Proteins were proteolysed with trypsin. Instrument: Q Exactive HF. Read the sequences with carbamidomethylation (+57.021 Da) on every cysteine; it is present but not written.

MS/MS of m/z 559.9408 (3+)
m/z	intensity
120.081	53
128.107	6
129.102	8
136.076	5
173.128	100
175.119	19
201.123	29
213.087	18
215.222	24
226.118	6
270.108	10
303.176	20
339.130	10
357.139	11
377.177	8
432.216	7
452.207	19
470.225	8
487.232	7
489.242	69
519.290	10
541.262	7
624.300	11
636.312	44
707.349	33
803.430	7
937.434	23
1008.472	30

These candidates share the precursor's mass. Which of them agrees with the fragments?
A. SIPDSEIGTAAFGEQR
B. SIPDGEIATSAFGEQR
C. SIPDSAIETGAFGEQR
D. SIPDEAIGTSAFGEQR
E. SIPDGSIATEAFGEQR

SIPDGSIATEAFGEQR, listed as E.

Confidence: 0.99
Fragment assignments:
- y1, 175.119
- y2, 303.176
- y3, 432.216
- y4, 489.242
- y5, 636.312
- y6, 707.349
- y8, 937.434
- y9, 1008.472
- b2, 201.123
- b5, 470.225
- y12-18(2+), 624.300
- b5-18, 452.207
- a2, 173.128
- int PD, 213.087
- int PDG, 270.108
- int PDGS, 357.139
- int PDGSIA, 541.262
- F immonium, 120.081